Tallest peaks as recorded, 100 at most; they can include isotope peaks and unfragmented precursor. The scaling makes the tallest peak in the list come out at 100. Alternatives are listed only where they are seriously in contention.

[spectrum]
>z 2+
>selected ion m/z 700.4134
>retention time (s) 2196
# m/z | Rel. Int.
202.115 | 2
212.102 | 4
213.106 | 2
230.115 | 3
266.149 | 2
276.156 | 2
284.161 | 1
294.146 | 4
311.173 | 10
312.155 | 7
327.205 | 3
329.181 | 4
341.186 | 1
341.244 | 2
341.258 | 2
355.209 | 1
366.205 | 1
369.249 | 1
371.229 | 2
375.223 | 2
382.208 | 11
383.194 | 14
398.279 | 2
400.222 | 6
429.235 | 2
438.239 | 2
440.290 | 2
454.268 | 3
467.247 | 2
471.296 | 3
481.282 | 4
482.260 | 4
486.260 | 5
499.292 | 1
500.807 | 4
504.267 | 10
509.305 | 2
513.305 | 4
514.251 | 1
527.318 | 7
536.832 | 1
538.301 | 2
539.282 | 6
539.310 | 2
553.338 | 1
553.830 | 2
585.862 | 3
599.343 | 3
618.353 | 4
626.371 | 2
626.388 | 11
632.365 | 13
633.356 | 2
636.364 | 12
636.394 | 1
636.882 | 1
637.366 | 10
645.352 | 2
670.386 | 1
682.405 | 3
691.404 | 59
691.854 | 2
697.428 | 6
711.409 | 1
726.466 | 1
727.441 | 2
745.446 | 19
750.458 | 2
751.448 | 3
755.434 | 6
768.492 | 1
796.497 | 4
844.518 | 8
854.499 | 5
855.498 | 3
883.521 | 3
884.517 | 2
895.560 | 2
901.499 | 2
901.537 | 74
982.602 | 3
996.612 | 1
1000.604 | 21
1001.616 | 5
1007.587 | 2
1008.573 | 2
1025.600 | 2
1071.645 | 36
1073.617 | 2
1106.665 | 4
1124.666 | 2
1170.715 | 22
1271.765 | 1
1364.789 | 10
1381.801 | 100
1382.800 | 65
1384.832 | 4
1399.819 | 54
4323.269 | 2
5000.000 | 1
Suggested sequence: QTVAVGVIKEVEK
Reliability: firm
Alternative assignments: none in contention
Molecular formula: C62H110N16O20 | Monoisotopic mass: 1398.8082 Da | Precursor mass error: +2.9 ppm | Share of listed intensity explained: 61% | Cleavages seen: 11 of 12 | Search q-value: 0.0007 | Observed mass: 1398.812 Da | Residues whose order the peaks leave open: E12-K13
Assigned peaks: {"276.156": "y2", "375.223": "y3", "504.267": "y4", "632.365": "y5", "745.446": "y6", "844.518": "y7", "901.537": "y8", "1000.604": "y9", "500.807": "y9(2+)", "1071.645": "y10", "1170.715": "y11", "585.862": "y11(2+)", "1271.765": "y12", "636.394": "y12(2+)", "230.115": "b2", "329.181": "b3", "400.222": "b4", "499.292": "b5", "1025.600": "b10", "513.305": "b10(2+)", "1124.666": "b11", "486.260": "y4-18", "727.441": "y6-18", "883.521": "y8-18", "982.602": "y9-18", "527.318": "y10-18(2+)", "212.102": "b2-18", "311.173": "b3-18", "312.155": "b3-17", "382.208": "b4-18", "383.194": "b4-17", "481.282": "b5-18", "482.260": "b5-17", "538.301": "b6-18", "539.282": "b6-17", "750.458": "b8-18", "751.448": "b8-17", "1007.587": "b10-18", "1008.573": "b10-17", "1106.665": "b11-18", "553.830": "b11-18(2+)", "618.353": "b12-18(2+)", "471.296": "a5", "691.404": "precursor-18(2+)", "1399.819": "precursor", "327.205": "int(VAVG)", "341.258": "int(VIK)", "369.249": "int(VGVI)", "371.229": "int(IKE)", "398.279": "int(GVIK)", "884.517": "y8-18 M+1", "1001.616": "y9 M+1"}

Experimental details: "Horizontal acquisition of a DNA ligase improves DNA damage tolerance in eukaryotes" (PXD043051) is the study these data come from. The origin of the sample is Adineta vaga. Sample conditions: material: whole animal soluble protein extract. Proteins were digested with trypsin. Instrument = timsTOF Pro.